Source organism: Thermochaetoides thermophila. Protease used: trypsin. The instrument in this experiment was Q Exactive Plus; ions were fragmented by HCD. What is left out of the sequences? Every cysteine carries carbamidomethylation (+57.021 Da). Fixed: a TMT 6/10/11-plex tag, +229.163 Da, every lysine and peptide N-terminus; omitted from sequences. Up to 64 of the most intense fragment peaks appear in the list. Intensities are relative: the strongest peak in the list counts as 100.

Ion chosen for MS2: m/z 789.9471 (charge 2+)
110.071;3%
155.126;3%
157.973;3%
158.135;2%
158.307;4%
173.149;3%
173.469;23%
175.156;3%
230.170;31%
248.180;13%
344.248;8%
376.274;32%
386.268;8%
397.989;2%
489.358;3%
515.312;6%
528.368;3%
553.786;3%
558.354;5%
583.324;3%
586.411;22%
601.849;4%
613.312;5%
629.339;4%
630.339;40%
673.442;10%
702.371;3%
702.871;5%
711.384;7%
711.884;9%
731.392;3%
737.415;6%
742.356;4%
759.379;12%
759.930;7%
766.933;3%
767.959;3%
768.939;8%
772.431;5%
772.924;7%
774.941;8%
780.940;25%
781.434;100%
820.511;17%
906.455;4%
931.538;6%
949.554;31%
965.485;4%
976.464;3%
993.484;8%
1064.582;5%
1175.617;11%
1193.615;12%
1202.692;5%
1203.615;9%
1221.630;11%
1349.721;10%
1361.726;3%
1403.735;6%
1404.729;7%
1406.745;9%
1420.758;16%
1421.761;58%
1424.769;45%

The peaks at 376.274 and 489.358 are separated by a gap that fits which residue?
The interval measures 113.084 and matches leucine or isoleucine (L/I), residue mass 113.084.

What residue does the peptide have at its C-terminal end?
That is lysine (K).

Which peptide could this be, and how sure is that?
REDEFSPLK
Confidence: 99%

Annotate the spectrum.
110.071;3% [unassigned]
155.126;3% [unassigned]
157.973;3% [unassigned]
158.135;2% [unassigned]
158.307;4% [unassigned]
173.149;3% [unassigned]
173.469;23% [unassigned]
175.156;3% [unassigned]
230.170;31% [intact tag]
248.180;13% [unassigned]
344.248;8% [unassigned]
376.274;32% [y1+]
386.268;8% [b1+]
397.989;2% [unassigned]
489.358;3% [y2+]
515.312;6% [b2+]
528.368;3% [unassigned]
553.786;3% [unassigned]
558.354;5% [unassigned]
583.324;3% [unassigned]
586.411;22% [y3+]
601.849;4% [unassigned]
613.312;5% [b3-NH3+]
629.339;4% [unassigned]
630.339;40% [b3+]
673.442;10% [y4+]
702.371;3% [unassigned]
702.871;5% [unassigned]
711.384;7% [unassigned]
711.884;9% [unassigned]
731.392;3% [unassigned]
737.415;6% [unassigned]
742.356;4% [b4-NH3+]
759.379;12% [b4+]
759.930;7% [unassigned]
766.933;3% [unassigned]
767.959;3% [unassigned]
768.939;8% [unassigned]
772.431;5% [unassigned]
772.924;7% [unassigned]
774.941;8% [unassigned]
780.940;25% [parent-H2O++]
781.434;100% [parent-NH3++]
820.511;17% [y5+]
906.455;4% [b5+]
931.538;6% [y6-H2O+]
949.554;31% [y6+]
965.485;4% [a6+]
976.464;3% [unassigned]
993.484;8% [b6+]
1064.582;5% [y7+]
1175.617;11% [y8-H2O+]
1193.615;12% [y8+]
1202.692;5% [unassigned]
1203.615;9% [b8+]
1221.630;11% [unassigned]
1349.721;10% [unassigned]
1361.726;3% [unassigned]
1403.735;6% [unassigned]
1404.729;7% [unassigned]
1406.745;9% [unassigned]
1420.758;16% [unassigned]
1421.761;58% [unassigned]
1424.769;45% [unassigned]

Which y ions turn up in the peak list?
y1, y2, y3, y4, y5, y6, y7 and y8.